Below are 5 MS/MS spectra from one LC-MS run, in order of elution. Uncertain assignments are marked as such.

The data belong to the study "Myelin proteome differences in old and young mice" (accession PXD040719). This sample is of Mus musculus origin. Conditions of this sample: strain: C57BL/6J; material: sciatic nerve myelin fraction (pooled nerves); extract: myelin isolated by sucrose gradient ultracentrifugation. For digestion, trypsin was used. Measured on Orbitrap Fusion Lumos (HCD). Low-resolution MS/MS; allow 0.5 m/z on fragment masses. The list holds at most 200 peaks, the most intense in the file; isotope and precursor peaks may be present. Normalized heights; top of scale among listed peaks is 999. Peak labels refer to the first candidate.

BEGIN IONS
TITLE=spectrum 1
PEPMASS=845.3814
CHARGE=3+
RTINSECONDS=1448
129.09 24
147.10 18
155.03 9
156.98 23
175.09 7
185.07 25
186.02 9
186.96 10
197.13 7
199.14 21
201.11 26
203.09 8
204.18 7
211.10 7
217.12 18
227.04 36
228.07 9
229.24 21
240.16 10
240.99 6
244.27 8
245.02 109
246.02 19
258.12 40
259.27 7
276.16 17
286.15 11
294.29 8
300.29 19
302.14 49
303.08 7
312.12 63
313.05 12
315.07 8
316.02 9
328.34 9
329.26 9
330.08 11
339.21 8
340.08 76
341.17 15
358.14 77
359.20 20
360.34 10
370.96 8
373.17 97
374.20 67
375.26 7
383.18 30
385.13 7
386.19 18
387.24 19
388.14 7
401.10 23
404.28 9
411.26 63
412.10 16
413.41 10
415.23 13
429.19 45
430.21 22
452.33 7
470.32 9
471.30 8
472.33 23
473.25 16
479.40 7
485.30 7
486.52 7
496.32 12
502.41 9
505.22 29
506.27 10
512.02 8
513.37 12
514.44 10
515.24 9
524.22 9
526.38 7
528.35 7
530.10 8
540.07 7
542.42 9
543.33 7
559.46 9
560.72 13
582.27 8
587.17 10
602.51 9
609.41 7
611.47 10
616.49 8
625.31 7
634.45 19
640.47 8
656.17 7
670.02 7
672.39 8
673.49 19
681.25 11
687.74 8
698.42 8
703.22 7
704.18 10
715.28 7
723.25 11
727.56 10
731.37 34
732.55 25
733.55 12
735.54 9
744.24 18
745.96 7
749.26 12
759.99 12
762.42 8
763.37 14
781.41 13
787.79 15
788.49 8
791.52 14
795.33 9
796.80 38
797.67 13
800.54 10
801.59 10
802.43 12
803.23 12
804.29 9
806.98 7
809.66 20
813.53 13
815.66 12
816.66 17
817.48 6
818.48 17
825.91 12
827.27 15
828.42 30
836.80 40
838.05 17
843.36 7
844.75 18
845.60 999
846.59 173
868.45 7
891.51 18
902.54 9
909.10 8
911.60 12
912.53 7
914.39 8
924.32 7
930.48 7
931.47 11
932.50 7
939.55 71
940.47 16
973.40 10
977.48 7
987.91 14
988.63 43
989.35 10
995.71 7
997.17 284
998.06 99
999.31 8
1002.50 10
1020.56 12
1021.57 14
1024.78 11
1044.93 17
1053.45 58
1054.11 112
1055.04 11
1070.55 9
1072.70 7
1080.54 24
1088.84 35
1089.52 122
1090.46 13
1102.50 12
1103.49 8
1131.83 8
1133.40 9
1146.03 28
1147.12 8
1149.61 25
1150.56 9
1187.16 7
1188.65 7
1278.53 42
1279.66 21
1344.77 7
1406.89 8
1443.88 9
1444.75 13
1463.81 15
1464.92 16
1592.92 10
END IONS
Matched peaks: 147.10 (y1) | 276.16 (y2) | 404.28 (y3) | 505.22 (y4) | 762.42 (y6) | 1149.61 (y9) | 1278.53 (y10) | 796.80 (y13²⁺) | 939.55 (y16²⁺) | 997.17 (y17²⁺) | 1088.84 (y19²⁺) | 245.02 (b2) | 358.14 (b3) | 429.19 (b4) | 843.36 (b8) | 129.09 (y1-H2O) | 258.12 (y2-H2O) | 227.04 (b2-H2O) | 340.08 (b3-H2O) | 411.26 (b4-H2O) | 401.10 (a4) | 359.20 (b3 iso1) | 412.10 (b4-H2O iso1) | 506.27 (y4 iso1) | 1150.56 (y9 iso1) | 1279.66 (y10 iso1)
Peptide call: EDIAIN(deam)GEVEGKEEEEQETQEK
Chance of being right: 99%
Error: +1.3 ppm
Intensity explained: 23%
Residues the ladder does not order: E1-D2, G7-E8, E10-K12, Q17-E18

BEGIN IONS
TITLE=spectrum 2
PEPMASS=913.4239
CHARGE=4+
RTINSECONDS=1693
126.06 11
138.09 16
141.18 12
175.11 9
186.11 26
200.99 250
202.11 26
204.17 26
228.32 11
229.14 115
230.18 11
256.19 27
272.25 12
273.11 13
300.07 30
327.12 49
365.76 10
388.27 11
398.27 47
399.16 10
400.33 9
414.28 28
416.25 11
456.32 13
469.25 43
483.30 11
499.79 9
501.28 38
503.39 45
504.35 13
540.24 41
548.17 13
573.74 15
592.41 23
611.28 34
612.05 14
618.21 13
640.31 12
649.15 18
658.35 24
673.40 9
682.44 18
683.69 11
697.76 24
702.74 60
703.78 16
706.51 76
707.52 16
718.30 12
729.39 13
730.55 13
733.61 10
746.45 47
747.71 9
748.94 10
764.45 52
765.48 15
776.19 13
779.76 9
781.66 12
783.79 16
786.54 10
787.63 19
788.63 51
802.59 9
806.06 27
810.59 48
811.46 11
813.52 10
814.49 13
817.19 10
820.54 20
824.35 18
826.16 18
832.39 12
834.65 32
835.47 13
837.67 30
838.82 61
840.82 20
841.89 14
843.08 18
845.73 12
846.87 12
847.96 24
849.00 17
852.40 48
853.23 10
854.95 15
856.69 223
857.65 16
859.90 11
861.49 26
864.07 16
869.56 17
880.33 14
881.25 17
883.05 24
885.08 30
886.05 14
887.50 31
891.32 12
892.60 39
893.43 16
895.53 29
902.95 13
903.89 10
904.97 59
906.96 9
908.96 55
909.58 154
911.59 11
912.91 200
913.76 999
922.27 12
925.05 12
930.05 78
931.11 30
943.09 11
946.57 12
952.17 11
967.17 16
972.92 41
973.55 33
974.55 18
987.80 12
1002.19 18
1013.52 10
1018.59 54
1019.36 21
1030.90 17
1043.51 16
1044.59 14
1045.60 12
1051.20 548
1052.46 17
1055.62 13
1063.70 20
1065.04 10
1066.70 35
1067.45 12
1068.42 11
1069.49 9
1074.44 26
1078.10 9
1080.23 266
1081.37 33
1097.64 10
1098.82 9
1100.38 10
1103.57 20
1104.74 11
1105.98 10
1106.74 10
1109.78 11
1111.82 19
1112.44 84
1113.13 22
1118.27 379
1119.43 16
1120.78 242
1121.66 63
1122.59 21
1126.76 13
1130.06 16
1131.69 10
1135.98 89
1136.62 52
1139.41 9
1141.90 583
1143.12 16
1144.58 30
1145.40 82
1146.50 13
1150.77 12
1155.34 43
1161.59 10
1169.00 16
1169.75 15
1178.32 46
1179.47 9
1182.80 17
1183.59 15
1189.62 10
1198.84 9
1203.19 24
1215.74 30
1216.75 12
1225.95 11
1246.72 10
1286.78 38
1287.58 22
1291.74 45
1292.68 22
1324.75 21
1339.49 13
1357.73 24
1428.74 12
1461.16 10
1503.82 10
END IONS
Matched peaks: 503.39 (y4) | 746.45 (y6) | 861.49 (y7) | 1103.57 (y9) | 1291.74 (y11) | 1120.78 (y19²⁺) | 930.05 (y23³⁺) | 1018.59 (y25³⁺) | 1051.20 (y26³⁺) | 1080.23 (y27³⁺) | 1118.27 (y28³⁺) | 1141.90 (y29³⁺) | 229.14 (b2) | 300.07 (b3) | 414.28 (b4) | 501.28 (b5) | 706.51 (b12²⁺) | 810.59 (b21-H2O³⁺) | 200.99 (a2) | 1135.98 (y29-NH3³⁺ or y29-H2O³⁺) | 908.96 (precursor-H2O⁴⁺) | 504.35 (y4 iso1) | 1104.74 (y9 iso1) | 1292.68 (y11 iso1)
Peptide call: DIANSPHELYRN(deam)NYATMRPDSTEIDQDTINR
Chance of being right: 80%
Could also be: DIANSPHELYRNN(deam)YATMRPDSTEIDQDTINR (prob. 10%)
Localization is not certain.

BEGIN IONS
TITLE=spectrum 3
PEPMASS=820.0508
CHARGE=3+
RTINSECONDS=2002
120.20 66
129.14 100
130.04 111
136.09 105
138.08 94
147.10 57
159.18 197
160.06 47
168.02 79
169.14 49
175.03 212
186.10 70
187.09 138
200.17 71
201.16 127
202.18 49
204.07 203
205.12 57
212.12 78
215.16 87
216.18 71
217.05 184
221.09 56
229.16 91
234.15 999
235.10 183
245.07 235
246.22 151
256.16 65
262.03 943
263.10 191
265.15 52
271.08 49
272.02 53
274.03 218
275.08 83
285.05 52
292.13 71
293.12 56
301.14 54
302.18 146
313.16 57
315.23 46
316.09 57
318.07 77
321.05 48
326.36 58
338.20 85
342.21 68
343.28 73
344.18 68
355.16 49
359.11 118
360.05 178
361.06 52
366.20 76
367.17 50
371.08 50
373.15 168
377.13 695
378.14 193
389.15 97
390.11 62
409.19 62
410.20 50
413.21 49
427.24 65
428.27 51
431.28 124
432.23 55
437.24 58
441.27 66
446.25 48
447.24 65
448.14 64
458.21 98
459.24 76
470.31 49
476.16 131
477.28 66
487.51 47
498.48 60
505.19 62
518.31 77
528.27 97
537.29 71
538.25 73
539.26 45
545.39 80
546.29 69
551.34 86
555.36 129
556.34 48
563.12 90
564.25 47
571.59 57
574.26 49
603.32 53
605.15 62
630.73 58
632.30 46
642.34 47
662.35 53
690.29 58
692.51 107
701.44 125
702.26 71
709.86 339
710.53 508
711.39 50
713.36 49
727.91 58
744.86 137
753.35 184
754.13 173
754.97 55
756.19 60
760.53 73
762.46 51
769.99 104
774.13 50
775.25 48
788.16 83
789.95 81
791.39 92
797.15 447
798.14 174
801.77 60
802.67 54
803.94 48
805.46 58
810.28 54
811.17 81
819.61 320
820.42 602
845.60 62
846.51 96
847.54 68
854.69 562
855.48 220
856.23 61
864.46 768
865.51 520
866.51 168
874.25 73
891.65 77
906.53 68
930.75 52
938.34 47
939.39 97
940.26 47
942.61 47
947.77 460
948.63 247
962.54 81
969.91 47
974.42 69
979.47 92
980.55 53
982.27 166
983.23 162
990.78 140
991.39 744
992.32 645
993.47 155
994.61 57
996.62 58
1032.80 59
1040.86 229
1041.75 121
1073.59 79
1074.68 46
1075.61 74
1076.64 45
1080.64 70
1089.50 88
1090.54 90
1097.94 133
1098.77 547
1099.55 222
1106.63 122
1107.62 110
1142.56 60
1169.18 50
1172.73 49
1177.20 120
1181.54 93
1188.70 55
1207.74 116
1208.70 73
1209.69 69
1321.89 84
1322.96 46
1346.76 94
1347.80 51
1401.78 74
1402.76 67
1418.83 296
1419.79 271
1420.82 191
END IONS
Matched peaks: 175.03 (y1) | 338.20 (y2) | 437.24 (y3) | 551.34 (y4) | 864.46 (y7) | 1106.63 (y9) | 1207.74 (y10) | 1418.83 (y12) | 709.86 (y12²⁺) | 753.35 (y13²⁺) | 854.69 (y15²⁺) | 947.77 (y16²⁺) | 991.39 (y17²⁺) | 1040.86 (y18²⁺) | 1097.94 (y19²⁺) | 262.03 (b2) | 377.13 (b3) | 476.16 (b4) | 563.12 (b5) | 245.07 (b2-NH3) | 359.11 (b3-H2O) | 360.05 (b3-NH3) | 458.21 (b4-H2O) | 234.15 (a2) | 797.15 (y14²⁺ or b14²⁺) | 120.20 (F immonium) | 136.09 (Y immonium) | 159.18 (W immonium) | 361.06 (b3-NH3 iso1) | 378.14 (b3 iso1) | 865.51 (y7 iso1) | 1208.70 (y10 iso1) | 1419.79 (y12 iso1)
Peptide call: NFDVSWDSSPNTNKPCLNVYR at M+2
Chance of being right: 99%
Intensity explained: 38%
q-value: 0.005
Residues the ladder does not order: N1-F2, D7-S8, P10-N11, N13-K14, P15-L17

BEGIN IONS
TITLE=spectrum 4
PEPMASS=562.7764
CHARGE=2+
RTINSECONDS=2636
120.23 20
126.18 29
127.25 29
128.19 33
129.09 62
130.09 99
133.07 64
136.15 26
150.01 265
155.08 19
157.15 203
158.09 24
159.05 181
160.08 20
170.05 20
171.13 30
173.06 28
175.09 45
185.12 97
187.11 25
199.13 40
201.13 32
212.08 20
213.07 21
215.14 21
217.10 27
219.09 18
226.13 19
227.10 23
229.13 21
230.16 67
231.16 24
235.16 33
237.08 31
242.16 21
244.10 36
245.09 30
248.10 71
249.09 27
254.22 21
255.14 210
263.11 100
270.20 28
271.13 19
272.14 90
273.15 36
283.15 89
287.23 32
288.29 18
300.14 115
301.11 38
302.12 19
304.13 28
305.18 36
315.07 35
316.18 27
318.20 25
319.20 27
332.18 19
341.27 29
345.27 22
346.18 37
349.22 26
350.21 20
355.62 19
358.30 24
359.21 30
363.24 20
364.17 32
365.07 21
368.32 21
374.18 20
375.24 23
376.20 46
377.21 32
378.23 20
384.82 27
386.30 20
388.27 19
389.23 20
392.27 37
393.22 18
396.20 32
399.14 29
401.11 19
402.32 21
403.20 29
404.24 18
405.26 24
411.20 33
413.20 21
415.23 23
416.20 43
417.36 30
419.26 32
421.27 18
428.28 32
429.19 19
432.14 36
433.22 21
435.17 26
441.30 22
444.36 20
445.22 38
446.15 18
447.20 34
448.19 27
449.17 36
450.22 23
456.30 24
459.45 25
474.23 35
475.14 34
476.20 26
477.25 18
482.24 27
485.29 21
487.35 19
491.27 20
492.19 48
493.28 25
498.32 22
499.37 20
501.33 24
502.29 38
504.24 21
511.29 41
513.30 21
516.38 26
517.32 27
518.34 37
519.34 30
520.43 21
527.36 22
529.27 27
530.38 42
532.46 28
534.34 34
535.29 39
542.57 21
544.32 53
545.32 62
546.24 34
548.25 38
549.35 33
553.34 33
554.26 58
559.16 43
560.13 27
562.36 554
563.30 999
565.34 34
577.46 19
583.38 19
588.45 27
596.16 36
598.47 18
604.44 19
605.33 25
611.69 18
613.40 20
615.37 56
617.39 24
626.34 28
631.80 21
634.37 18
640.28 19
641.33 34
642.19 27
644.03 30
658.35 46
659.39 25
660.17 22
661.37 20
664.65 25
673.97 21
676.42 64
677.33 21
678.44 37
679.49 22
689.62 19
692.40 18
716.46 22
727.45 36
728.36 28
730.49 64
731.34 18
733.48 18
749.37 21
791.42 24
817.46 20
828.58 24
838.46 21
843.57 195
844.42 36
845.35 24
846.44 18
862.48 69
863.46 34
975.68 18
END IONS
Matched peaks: 150.01 (y1) | 263.11 (y2) | 449.17 (y3) | 185.12 (b2) | 300.14 (b3) | 447.20 (b4) | 548.25 (b5) | 862.48 (b7) | 658.35 (b6-H2O) | 157.15 (a2) | 272.14 (a3) | 159.05 (W immonium) | 863.46 (b7 iso1)
Peptide call: ALDFTQWLM
Chance of being right: 99%
Error: +0.9 ppm
Intensity explained: 15%
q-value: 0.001
Residues the ladder does not order: A1-L2

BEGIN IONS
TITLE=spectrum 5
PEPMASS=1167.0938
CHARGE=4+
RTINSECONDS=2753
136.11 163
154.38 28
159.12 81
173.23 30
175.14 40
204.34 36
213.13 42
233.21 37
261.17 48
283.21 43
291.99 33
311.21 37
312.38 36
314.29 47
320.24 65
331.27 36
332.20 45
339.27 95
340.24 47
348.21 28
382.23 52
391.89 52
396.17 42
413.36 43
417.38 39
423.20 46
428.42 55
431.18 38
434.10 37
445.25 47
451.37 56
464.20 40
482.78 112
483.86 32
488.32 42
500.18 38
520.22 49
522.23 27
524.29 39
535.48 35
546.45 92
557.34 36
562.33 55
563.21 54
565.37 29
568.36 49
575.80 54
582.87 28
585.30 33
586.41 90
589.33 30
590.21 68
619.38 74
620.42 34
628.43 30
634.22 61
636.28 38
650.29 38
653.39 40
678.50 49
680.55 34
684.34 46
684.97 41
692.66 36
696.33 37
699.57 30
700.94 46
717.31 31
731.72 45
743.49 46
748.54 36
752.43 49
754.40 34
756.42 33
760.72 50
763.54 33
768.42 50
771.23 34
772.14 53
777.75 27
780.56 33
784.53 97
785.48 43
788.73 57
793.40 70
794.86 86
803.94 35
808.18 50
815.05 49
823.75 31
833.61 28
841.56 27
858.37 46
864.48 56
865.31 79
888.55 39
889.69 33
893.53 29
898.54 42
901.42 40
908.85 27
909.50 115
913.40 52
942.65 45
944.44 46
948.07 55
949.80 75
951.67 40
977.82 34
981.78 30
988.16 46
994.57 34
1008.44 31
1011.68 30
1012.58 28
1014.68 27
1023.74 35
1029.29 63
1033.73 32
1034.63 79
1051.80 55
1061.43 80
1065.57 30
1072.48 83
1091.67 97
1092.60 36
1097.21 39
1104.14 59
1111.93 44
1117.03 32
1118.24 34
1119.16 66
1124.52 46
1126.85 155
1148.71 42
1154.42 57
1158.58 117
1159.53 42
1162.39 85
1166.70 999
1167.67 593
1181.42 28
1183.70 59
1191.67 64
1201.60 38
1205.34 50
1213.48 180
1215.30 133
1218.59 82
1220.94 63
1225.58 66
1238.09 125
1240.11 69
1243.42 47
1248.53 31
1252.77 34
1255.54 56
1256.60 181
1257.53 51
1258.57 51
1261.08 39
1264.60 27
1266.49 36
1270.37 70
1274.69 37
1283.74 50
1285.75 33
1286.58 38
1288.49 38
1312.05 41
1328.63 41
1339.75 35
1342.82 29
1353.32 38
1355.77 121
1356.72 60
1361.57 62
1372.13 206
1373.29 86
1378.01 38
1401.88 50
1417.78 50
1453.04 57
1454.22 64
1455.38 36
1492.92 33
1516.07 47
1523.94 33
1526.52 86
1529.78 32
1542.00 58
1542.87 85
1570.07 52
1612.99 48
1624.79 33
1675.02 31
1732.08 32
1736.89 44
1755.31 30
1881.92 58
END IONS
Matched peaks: 684.34 (y6) | 1126.85 (y10) | 1542.87 (y13) | 1213.48 (y21²⁺) | 1372.13 (y24²⁺) | 977.82 (b9) | 1612.99 (b14) | 136.11 (Y immonium)
Peptide call: TGTSWAFILLFYLVFYGFLTAMFSLTMWVMLQ(deam)TVSDHTPK at M+1
Chance of being right: 70%
Could also be: TGTSWAFILLFYLVFYGFLTAMFSLTMWVMLQTVSDHTPK at M+2 (prob. 20%)
The 1 Da shift has two readings: isotope or deamidation.